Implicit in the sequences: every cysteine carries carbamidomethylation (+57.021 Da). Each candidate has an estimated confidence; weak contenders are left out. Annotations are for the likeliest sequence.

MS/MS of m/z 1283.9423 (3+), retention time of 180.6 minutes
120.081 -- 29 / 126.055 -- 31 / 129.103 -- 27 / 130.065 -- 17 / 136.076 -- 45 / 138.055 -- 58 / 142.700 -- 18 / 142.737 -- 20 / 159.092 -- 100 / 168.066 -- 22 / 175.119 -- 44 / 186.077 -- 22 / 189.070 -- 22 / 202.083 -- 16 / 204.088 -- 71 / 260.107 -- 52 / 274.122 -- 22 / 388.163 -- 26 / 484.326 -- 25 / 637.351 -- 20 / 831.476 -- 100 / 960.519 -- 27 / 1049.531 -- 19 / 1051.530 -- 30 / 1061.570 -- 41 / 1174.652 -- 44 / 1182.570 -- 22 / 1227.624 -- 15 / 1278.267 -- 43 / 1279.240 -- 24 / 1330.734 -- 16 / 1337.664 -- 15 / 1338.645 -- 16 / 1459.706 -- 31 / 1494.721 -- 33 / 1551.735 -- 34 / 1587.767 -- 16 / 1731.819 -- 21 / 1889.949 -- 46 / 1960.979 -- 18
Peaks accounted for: y1 = 175.119, y4 = 484.326, y7 = 831.476, y8 = 960.519, y9 = 1061.570, y10 = 1174.652, y12 = 1330.734, y17 = 1889.949, y18 = 1960.979, y19 2+ = 1049.531, y22 2+ = 1227.624, y24 2+ = 1337.664, y27 2+ = 1494.721, y28 2+ = 1587.767, y31 2+ = 1731.819, b2 = 202.083, b3 = 388.163, parent-NH3 3+ = 1278.267, int(SW) = 274.122, imm(Y) = 136.076, imm(W) = 159.092
Sequences that fit:
  NSWSSNWANEGYGWLHAPSNTCGVLTEPSYPVLR	99%
PTMs: only the fixed ones | Elemental formula: C172H245N47O53S | Precursor mass error: +10.6 ppm | Share of listed intensity explained: 56% | Bond coverage: 16 of 33
Probably co-isolated: MGAISQSNINLAGSHCGVSIGEDGPSQMGLEDLAMFR/3 at m/z 1283.94, with b2 = 189.070, b3 = 260.107, y5 = 637.351, y9 = 1051.530, y10 = 1182.570, y14 = 1551.735

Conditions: Sample origin: Bombyx mori. Recorded for this sample: extract: HILIC glycopeptide enrichment, trypsin in-solution digest. Protease: trypsin. Instrument: Q Exactive HF; fragmentation: HCD.